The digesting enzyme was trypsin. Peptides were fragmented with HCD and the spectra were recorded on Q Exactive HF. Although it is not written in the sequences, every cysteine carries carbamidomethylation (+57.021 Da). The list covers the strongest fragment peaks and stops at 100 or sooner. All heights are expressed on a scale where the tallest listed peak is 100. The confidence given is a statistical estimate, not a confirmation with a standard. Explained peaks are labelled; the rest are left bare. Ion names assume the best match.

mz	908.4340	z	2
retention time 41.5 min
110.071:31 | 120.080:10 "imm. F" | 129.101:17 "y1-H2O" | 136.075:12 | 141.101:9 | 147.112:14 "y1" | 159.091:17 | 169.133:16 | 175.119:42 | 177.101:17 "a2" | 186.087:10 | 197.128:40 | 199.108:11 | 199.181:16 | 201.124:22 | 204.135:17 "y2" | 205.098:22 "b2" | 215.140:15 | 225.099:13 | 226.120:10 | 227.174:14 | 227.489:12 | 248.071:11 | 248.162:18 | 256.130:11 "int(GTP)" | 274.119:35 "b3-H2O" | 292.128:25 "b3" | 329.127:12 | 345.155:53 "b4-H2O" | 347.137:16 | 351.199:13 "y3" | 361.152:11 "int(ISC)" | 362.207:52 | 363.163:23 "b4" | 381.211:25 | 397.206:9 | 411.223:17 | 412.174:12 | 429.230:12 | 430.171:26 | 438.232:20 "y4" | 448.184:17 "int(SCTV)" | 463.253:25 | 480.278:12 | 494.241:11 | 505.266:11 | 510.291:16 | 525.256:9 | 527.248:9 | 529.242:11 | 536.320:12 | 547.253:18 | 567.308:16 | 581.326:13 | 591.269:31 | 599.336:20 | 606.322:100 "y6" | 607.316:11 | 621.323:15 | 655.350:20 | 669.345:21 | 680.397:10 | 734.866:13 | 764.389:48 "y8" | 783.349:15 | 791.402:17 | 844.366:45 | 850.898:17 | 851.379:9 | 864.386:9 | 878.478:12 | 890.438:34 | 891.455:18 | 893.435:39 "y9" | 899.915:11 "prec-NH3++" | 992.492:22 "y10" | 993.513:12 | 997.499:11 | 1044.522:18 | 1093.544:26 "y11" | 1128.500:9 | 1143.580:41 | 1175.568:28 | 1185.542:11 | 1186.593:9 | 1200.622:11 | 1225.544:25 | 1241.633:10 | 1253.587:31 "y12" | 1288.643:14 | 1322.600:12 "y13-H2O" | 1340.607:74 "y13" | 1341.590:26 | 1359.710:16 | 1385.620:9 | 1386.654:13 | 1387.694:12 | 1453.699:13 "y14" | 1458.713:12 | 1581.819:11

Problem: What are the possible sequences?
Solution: {"GFSAISCTVEGTPASFGK": 0.99}

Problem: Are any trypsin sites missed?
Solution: Zero.